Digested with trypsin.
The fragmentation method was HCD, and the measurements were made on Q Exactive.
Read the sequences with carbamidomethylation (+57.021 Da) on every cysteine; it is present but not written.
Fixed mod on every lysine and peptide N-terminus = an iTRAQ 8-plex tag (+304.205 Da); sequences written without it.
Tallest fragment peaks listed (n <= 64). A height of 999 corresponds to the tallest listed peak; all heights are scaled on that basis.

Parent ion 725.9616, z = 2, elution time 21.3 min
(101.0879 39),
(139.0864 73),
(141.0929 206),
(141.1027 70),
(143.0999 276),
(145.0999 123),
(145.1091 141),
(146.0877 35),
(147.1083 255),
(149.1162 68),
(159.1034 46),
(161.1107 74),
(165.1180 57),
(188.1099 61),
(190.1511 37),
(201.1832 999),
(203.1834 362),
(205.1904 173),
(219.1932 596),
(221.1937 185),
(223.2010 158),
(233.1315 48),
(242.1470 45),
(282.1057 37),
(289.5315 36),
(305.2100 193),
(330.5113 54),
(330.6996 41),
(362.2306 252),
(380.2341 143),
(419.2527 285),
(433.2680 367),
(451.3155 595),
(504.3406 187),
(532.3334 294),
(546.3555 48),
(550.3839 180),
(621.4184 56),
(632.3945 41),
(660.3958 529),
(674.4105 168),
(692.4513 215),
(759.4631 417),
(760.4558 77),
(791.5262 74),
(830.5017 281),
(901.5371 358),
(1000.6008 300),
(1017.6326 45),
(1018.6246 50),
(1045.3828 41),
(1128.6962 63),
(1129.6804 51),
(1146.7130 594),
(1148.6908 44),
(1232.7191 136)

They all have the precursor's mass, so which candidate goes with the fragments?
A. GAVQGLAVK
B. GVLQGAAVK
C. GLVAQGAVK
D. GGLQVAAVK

Answer: D (GGLQVAAVK). b and y ions matched in the spectrum: 11 for A, 9 for B, 7 for C and 13 for D.

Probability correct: 99%
Labelled peaks:
  242.1470 VAA internal
  305.2100 tag ion
  362.2306 b1
  419.2527 b2
  451.3155 y1
  504.3406 a3
  532.3334 b3
  550.3839 y2
  621.4184 y3
  660.3958 b4
  692.4513 y4
  759.4631 b5
  791.5262 y5
  830.5017 b6
  901.5371 b7
  1000.6008 b8